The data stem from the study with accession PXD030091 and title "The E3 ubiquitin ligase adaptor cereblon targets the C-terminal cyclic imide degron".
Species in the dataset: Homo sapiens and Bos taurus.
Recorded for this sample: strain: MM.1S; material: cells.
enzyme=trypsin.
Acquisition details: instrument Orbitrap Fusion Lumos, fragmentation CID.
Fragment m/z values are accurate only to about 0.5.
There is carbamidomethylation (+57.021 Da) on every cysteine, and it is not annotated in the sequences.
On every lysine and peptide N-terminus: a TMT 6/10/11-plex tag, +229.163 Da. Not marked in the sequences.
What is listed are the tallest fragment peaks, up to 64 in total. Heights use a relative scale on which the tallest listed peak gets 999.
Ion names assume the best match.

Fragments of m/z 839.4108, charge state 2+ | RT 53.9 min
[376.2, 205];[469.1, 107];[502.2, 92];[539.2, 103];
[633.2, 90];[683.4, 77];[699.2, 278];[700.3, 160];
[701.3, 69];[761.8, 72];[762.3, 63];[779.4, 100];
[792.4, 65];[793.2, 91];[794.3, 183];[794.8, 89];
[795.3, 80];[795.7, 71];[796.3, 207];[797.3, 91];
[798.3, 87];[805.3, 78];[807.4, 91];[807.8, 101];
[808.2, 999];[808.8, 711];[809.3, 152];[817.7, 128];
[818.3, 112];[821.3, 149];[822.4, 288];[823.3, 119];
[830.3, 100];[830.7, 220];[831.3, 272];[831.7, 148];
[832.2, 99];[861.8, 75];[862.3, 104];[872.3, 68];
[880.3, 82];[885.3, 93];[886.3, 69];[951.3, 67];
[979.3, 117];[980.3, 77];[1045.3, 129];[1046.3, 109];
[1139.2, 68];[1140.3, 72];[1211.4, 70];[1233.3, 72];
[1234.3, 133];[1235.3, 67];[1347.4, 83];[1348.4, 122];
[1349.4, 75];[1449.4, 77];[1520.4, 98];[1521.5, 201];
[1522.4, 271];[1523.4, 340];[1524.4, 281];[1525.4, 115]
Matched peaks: y1 = 376.2, y2 = 539.2, y3 = 699.2, y5 = 885.3, y6 = 1045.3, y8 = 1233.3, y9 = 1347.4, b3 = 502.2, b4 = 633.2, b5 = 793.2, b6 = 880.3, b7 = 979.3, b8 = 1139.2, b6-H2O = 862.3, a7 = 951.3, p-H2O^2 = 830.3, y3+i = 700.3, b7+i = 980.3
Suggested sequence: TNGMCSVCYK
Certainty: 99%
Competing matches: -
Modifications: only the fixed ones
Elemental formula: C64[13C]8H118N16[15N]2O21S3
Theoretical neutral mass: 1676.8090 Da
Error: -1.2 ppm
Matched intensity: 22%
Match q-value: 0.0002